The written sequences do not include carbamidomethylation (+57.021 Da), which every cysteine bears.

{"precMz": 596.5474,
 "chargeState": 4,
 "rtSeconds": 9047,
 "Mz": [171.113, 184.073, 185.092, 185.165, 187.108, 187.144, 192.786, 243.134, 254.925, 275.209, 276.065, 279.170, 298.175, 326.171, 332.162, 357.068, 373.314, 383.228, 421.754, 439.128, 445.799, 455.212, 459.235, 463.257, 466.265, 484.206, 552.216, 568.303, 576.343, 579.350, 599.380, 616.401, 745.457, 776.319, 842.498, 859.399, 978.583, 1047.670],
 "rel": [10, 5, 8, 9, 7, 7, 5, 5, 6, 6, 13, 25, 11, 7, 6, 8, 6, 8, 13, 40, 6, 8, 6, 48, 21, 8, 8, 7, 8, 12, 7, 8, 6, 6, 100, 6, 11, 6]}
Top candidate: GIEDMLSMICDYIPEVEIKK
Est. probability: 90%
PTMs: only the fixed ones | Molecular formula: C104H171N23O34S3 | Monoisotopic mass: 2382.1521 Da | Intensity explained: 44% | Bond coverage: 4 of 19 | Species: Nematostella vectensis
Ions assigned: 171.113 is b(2), 275.209 is y(2), 326.171 is int PEV, 332.162 is int MLS, 421.754 is y(7)++, 439.128 is int CDY, 455.212 is int PEVE, 552.216 is int ICDY, 599.380 is y(5)-NH3, 616.401 is y(5), 842.498 is y(7)

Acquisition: In terms of species, the sample is from Nematostella vectensis. Protease for the digest: trypsin. MS/MS on Q Exactive, fragmentation by HCD.